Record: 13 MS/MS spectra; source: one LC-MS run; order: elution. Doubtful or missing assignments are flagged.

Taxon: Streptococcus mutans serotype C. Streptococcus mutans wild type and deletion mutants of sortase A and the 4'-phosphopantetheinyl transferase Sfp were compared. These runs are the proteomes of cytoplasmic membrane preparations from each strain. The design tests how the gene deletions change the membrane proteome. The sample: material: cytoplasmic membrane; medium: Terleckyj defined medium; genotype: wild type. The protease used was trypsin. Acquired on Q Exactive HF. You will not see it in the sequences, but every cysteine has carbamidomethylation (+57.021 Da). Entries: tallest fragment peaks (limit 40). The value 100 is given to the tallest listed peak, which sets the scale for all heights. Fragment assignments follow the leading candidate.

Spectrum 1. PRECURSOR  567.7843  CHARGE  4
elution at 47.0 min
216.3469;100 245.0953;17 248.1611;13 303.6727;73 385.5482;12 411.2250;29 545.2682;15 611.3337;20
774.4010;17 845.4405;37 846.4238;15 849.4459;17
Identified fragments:
int PM[Oxidation]: 245.10
y(2): 248.16
y(3): 411.23
y(9)++: 545.27
y(5): 611.33
y(6): 774.40
y(7): 845.44
b(9): 849.45
Candidates, best first:
- SKSGHPGVVMGAAPM[Oxidation]AYSLYTK, moderate
- SKSGHPGVVM[Oxidation]GAAPMAYSLYTK, very weak
Too few site-determining ions to place the modification firmly.
From protein: Transketolase (tkt, A0AAX1K0X2) | Protein positions: 20-41

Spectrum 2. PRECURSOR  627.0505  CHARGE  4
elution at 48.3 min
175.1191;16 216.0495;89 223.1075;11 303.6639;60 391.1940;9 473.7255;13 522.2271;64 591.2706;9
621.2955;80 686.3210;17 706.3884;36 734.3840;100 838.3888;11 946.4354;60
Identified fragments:
y(1): 175.12
y(3): 391.19
y(8)++: 473.73
b(4): 522.23
y(16)+++: 591.27
b(5): 621.30
y(6): 686.32
a(6): 706.39
b(6): 734.38
y(8): 946.44
Candidates, best first:
- RSYDVLPPAMAKDDPYSAHTDR, strong
From protein: 2,3-bisphosphoglycerate-dependent phosphoglycerate mutase (gpmA, P59161) | Protein positions: 115-136 | Stretches of unproven order: R1-D4, P7-D14, P15-Y16, S17-H19, T20-D21

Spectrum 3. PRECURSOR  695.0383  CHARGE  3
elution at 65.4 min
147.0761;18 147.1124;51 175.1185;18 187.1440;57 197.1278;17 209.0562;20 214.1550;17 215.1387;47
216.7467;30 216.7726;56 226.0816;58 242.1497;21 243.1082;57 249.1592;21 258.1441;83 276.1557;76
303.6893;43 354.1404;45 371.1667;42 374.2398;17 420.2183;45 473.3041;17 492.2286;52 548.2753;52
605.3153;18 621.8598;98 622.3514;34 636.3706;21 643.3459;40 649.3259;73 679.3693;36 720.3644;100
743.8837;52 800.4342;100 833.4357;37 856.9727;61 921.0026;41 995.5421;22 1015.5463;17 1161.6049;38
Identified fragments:
y(1): 147.11
int IT-CO: 187.14
int IT-H2O: 197.13
int QI-CO: 214.16
int IT: 215.14
b(2)-NH3: 226.08
int QI: 242.15
b(2): 243.11
y(2)-H2O: 258.14
y(2): 276.16
b(3)-NH3: 354.14
b(3): 371.17
y(4): 492.23
y(5): 605.32
y(11)++: 621.86
y(12)++: 679.37
y(13)++: 743.88
y(14)++: 800.43
y(15)++: 856.97
y(16)++: 921.00
Candidates, best first:
- NQQILEDARPSIIITDEK, very strong
From protein: Gramicidin S synthetase (SMU_1341c, Q8DTJ6) | Protein positions: 318-335 | Stretches of unproven order: N1-Q2, A8-I13, T15-D16

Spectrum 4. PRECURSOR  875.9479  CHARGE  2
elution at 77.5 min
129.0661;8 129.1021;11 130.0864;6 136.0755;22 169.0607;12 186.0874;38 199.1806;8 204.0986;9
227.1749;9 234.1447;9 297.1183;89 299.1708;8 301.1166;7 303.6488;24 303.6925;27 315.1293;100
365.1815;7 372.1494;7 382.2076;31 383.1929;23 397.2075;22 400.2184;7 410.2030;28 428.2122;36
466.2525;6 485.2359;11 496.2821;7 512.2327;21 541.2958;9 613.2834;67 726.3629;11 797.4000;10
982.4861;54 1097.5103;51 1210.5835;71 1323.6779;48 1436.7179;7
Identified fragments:
y(1)-H2O: 129.10
y(1)-NH3: 130.09
immonium Y: 136.08
b(2)-H2O: 169.06
int GQ: 186.09
int IL-CO: 199.18
int IL: 227.17
y(2): 234.14
b(3)-H2O: 297.12
int GQI: 299.17
b(3): 315.13
int DGQA: 372.15
y(3): 397.21
a(4): 400.22
b(4)-H2O: 410.20
b(4): 428.21
y(4): 512.23
b(5): 541.30
y(5): 613.28
y(6): 726.36
y(7): 797.40
y(9): 982.49
y(10): 1097.51
y(11): 1210.58
y(12): 1323.68
Candidates, best first:
- EGQILLDGQAITDYSK, very strong
From protein: ABC transporter ATP-binding protein (IGS65_002855, A0AAX1K3S8) | Protein positions: 395-410 | Stretches of unproven order: E1-Q3, G8-Q9, S15-K16

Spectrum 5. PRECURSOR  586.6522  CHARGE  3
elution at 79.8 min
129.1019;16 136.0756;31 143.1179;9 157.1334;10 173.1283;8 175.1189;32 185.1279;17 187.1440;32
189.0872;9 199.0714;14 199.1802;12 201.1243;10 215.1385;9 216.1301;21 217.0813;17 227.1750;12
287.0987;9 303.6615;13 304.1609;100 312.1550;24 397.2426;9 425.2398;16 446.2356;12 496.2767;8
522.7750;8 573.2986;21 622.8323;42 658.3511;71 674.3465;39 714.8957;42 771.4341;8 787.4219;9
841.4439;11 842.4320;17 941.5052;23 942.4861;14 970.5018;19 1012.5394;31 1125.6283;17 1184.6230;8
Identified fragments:
int LA-CO: 157.13
int SI-CO: 173.13
y(1): 175.12
int LA: 185.13
a(2): 189.09
b(2)-H2O: 199.07
int IL-CO: 199.18
int SI: 201.12
b(2): 217.08
int IL: 227.18
y(2): 304.16
b(3)-H2O: 312.16
b(4)-H2O: 425.24
b(5)-H2O: 496.28
y(9)++: 522.78
y(10)++: 573.30
y(11)++: 622.83
y(12)++: 658.35
y(13)++: 714.90
y(7)-NH3: 841.44
y(8)-NH3: 970.50
Candidates, best first:
- ESILAVTGEIVARDER, very strong
From protein: Aspartate--tRNA(Asp/Asn) ligase (aspS1, Q8DSG3) | Protein positions: 65-80 | Stretches of unproven order: E1-S2, G8-D14

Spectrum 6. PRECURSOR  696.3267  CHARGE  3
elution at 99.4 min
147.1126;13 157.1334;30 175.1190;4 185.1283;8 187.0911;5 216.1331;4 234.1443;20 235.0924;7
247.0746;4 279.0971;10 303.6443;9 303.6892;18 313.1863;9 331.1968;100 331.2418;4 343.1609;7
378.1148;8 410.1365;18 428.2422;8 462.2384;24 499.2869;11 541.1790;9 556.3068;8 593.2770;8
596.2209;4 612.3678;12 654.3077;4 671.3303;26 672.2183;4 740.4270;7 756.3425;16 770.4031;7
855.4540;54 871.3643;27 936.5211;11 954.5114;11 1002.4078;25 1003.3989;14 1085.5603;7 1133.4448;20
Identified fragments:
y(1): 147.11
a(2): 157.13
b(2): 185.13
y(2)-H2O: 216.13
y(2): 234.14
int MD: 247.07
int DY: 279.10
y(3)-H2O: 313.19
y(3): 331.20
int QDV: 343.16
int MMD: 378.11
int MDY: 410.14
y(4): 462.24
b(5): 499.29
int MMDY: 541.18
y(5): 593.28
b(6): 612.37
b(7): 740.43
y(6): 756.34
b(8): 855.45
y(7): 871.36
b(9)-H2O: 936.52
y(8): 1002.41
b(10): 1085.56
y(9): 1133.44
Candidates, best first:
- AIKADLQDVMMDYMMPSK, very strong
From protein: D-alanine--D-alanyl carrier protein ligase (dltA, Q53526) | Protein positions: 472-489 | Stretches of unproven order: A1-I2, K3-D5

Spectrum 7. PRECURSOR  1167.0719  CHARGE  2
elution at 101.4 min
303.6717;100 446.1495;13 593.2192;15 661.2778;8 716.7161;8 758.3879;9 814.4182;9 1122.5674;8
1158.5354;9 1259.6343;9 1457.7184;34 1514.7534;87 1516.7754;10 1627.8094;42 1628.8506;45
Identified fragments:
b(4): 446.15
b(5): 593.22
y(14)++: 814.42
y(9): 1122.57
p-NH3++: 1158.54
y(10): 1259.63
y(12): 1457.72
y(13): 1514.75
y(14): 1627.81
Candidates, best first:
- DQSDFILGPTHEETFTNLIR, strong
From protein: Proline--tRNA ligase (proS, Q8DSJ9) | Protein positions: 100-119 | Stretches of unproven order: D1-D4, P9-T10, E12-R20

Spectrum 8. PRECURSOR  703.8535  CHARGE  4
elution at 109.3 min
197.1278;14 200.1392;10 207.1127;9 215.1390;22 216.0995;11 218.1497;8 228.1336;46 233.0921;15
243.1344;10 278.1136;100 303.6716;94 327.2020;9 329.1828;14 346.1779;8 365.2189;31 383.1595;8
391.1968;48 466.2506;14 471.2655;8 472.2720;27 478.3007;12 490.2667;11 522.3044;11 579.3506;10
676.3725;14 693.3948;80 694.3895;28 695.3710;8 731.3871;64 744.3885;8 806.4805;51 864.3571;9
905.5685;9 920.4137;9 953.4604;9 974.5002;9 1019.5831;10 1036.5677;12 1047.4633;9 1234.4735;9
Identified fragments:
int TL-H2O: 197.13
y(2)-H2O: 200.14
int TL: 215.14
int NT: 216.10
y(2): 218.15
int NI: 228.13
b(2): 278.11
int NIV: 327.20
int INT: 329.18
y(3): 365.22
b(3): 391.20
y(4): 478.30
b(4): 490.27
y(5): 579.35
y(6)-NH3: 676.37
y(6): 693.39
b(7)-NH3: 744.39
y(7): 806.48
y(9): 1019.58
Candidates, best first:
- YNIVLASSDEDDDKEVNVINTLFAK, strong
From protein: Catabolite control protein A (ccpA, O07329) | Protein positions: 95-119 | Stretches of unproven order: Y1-N2, L5-V16, N17-V18, A24-K25

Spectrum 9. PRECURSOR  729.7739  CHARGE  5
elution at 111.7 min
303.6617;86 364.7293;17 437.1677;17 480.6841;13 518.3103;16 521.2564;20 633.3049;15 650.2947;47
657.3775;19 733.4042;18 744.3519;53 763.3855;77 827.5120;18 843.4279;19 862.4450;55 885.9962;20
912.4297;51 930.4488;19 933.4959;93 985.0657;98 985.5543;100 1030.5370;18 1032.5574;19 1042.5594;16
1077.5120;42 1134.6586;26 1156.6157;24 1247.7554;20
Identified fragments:
y(6)++: 364.73
int TGYD: 437.17
y(4): 518.31
b(7): 744.35
y(7): 827.51
b(8): 843.43
y(16)++: 886.00
b(9)-H2O: 912.43
b(9): 930.45
y(18)++: 985.07
y(19)++: 1042.56
b(10): 1077.51
y(11): 1247.76
Candidates, best first:
- KSLDDGQVSFYTGYDPTADSLHLGHLVPILVMR, strong
From protein: Tyrosine--tRNA ligase (tyrS, Q8DS44) | Protein positions: 24-56 | Stretches of unproven order: K1-Q7, Y11-Y14, P16-T17, A18-H22, L23-L26, P28-I29, L30-R33
Likely co-fragmented peptide: IIGIDLGTTNSAVAVLEGTESK/3 at m/z 730.06, with y(5) 521.26, y(6) 650.29, y(7) 763.39, y(8) 862.45, y(10) 1032.56, b(12) 1156.62

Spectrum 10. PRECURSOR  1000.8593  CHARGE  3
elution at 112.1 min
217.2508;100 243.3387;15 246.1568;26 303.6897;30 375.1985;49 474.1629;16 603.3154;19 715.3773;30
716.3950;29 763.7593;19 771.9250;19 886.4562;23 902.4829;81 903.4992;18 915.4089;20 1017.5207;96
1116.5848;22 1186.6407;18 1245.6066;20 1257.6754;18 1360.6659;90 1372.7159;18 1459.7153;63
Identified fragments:
y(2): 246.16
y(3): 375.20
y(5): 603.32
y(6): 716.40
b(7): 886.46
y(8): 902.48
y(9): 1017.52
y(10): 1116.58
y(12): 1360.67
y(13): 1459.72
Candidates, best first:
- KENMVQRPLNFALVDEVDSVLIDEAR, strong
From protein: Protein translocase subunit SecA (secA, Q8DSF0) | Protein positions: 193-218 | Stretches of unproven order: K1-R7, P8-L13, D15-E16, S19-V20, I22-D23, A25-R26

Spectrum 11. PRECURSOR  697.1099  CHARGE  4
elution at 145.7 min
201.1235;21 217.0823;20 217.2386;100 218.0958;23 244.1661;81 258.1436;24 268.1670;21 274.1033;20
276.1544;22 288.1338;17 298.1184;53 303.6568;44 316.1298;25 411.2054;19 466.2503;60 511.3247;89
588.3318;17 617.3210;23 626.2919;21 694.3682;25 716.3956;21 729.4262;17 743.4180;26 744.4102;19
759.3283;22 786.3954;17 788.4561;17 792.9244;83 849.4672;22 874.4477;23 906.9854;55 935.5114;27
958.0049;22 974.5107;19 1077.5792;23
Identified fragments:
y(2)-H2O: 258.14
y(2): 276.15
a(2): 288.13
b(2)-H2O: 298.12
b(2): 316.13
b(3)-H2O: 411.21
y(5): 617.32
b(5)-H2O: 626.29
y(6): 716.40
b(6): 759.33
y(20)+++: 786.40
y(13)++: 792.92
y(14)++: 849.47
y(15)++: 906.99
Candidates, best first:
- EWINTDLTDLGQIRDWLVNNIEK, strong
From protein: protein-serine/threonine phosphatase (IGS65_005505, A0AAX1K4X2) | Protein positions: 58-80 | Stretches of unproven order: E1-W2, N4-D6, L7-T8, G11-L17, N19-I21, E22-K23

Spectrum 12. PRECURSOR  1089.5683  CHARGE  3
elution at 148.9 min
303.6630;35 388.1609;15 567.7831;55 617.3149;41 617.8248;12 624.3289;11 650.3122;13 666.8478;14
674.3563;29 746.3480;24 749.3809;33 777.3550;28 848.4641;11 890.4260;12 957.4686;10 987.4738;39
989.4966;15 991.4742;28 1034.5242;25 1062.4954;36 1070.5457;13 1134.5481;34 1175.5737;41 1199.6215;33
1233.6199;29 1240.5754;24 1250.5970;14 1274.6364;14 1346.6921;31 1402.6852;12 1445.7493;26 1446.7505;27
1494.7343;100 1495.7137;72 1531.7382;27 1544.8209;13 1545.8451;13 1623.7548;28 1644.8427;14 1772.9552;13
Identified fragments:
y(6): 650.31
int PFSEWV: 746.35
y(7): 749.38
y(8): 848.46
b(9): 989.50
y(9): 1034.52
b(11): 1199.62
y(11): 1250.60
b(12): 1346.69
b(13): 1445.75
b(13) M+1: 1446.75
y(13): 1494.73
b(14): 1544.82
y(14): 1623.75
b(16): 1772.96
Candidates, best first:
- IVPAQVHEDPLFVVVEPFSEWVVETAAMK, strong
From protein: Mannitol-1-phosphate 5-dehydrogenase (mtlD, Q02418) | Protein positions: 163-191 | Stretches of unproven order: I1-D9, P10-L11, P17-F18, S19-E20, E24-K29
Likely co-fragmented peptide: SNWFLEQVIATADEELASR/2 at m/z 1090.04, with b(3) 388.16, b(6) 777.36, y(10) 1062.50, y(11) 1175.57, y(14) 1531.74

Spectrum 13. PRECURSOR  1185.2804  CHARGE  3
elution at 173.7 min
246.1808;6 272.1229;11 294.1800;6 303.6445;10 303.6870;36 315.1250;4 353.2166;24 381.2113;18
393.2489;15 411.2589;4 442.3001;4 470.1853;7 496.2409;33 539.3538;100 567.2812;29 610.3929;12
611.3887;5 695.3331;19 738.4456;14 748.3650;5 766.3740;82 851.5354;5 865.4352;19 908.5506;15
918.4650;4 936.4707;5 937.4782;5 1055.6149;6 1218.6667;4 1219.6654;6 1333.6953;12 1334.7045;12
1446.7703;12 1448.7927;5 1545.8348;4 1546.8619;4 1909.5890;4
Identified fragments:
y(2): 246.18
int GVD: 272.12
int PPV: 294.18
a(4): 353.22
b(4): 381.21
int PPVV: 393.25
y(4): 442.30
int PNEE: 470.19
b(5): 496.24
y(5): 539.35
b(6): 567.28
y(6): 610.39
b(7): 695.33
y(7): 738.45
b(8)-H2O: 748.37
b(8): 766.37
y(8): 851.54
b(9): 865.44
y(9): 908.55
b(10)-H2O: 918.47
b(10): 936.47
b(10) M+1: 937.48
y(10): 1055.61
y(11): 1218.67
y(11) M+1: 1219.67
y(12): 1333.70
y(12) M+1: 1334.70
y(13): 1446.77
y(14): 1545.83
Candidates, best first:
- [Gln->pyro-Glu]-QLGVDAQAVALGNPNEETAFVLDYFGIQAPPVVK, very strong
From protein: Probable manganese-dependent inorganic pyrophosphatase (ppaC, O68579) | Protein positions: 29-62 | Stretches of unproven order: Q1-V4, L11-F20, P31-V32, V33-K34